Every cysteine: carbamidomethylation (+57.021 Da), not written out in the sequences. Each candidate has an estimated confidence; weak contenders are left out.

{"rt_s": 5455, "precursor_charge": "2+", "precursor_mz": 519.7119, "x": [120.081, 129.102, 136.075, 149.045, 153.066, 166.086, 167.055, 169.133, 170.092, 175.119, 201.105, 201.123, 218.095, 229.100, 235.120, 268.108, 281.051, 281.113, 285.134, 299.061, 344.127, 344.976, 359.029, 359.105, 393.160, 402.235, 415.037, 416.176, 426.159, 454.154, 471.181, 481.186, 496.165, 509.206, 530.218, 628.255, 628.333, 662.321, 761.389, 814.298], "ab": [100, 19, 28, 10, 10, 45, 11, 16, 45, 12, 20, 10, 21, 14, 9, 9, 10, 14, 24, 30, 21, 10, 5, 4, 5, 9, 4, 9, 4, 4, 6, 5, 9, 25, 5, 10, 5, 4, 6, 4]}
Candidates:
#1 NMFHPMDF (0.95)
Modified residues: none; Elemental formula: C47H63N11O12S2; Precursor error: -0.6 ppm; Explained intensity: 43%; Cleavages seen: 4 of 7; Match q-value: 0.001; Precursor neutral mass: 1037.409 Da; Order not shown by the fragments: N1-F3, P5-M6
Marked peaks: 120.081 is F immonium, 166.086 is y1, 218.095 is a2, 281.113 is y2, 344.127 is int PMD, 393.160 is b3, 416.176 is int MFH, 481.186 is int HPMD, 509.206 is y4, 530.218 is b4, 628.255 is y5-H2O

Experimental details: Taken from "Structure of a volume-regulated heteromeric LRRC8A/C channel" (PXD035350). Organisms in this study: Homo sapiens and Mus musculus. Affinity-purified LRRC8A/C volume-regulated anion channel complexes from HEK293 cells (endogenous or overexpressed) were analysed by targeted mass spectrometry. Heavy-labelled reference peptides were used to determine the absolute ratio of LRRC8A to LRRC8C subunits. Proteins were subjected to digestion with trypsin. Mass spectrometer: Orbitrap Exploris 480.